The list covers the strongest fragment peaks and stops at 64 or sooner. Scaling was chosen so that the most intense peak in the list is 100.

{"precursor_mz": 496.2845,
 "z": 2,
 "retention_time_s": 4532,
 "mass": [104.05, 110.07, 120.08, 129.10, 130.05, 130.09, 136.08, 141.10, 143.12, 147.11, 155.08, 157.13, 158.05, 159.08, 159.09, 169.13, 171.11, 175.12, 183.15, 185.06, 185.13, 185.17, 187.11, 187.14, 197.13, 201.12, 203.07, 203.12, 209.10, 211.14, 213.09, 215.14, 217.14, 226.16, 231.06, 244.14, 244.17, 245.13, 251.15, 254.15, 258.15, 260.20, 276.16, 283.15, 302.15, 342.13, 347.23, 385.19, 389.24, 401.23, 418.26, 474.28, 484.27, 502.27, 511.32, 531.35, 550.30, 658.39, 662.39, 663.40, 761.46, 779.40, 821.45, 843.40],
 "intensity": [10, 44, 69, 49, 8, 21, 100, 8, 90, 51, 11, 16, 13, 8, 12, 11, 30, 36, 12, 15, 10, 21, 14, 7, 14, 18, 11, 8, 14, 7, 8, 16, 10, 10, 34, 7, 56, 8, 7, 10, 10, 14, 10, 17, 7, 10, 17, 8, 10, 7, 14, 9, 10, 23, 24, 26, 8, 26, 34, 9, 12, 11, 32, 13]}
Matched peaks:
120.08 → immonium F
129.10 → y(1)-H2O
130.09 → y(1)-NH3
136.08 → immonium Y
143.12 → a(2)
147.11 → y(1)
171.11 → b(2)
226.16 → y(2)-H2O
244.17 → y(2)
511.32 → y(5)
658.39 → y(6)
821.45 → y(7)
Best candidate: AVYFGPLPK
Posterior probability: 0.98
Close rivals: n/a
Calculated monoisotopic mass: 990.5539 Da | Mass error: +0.6 ppm | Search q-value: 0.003 | Taxon: Cupriavidus metallidurans | Stretches of unproven order: A1-V2, G5-L7
Looks chimeric with: RPFTPEDLAAIEK, 3+, precursor 496.27. Ions: y(2) 276.16, y(3) 389.24, b(3) 401.23, b(4) 502.27, b(7) 843.40

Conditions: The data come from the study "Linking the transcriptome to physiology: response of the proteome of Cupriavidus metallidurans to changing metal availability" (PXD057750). Species sampled: Cupriavidus metallidurans CH34. Experimental condition: medium: Tris-buffered mineral salt medium with sodium gluconate. Enzyme: trypsin. Instrument and fragmentation method: Orbitrap Exploris 480, HCD.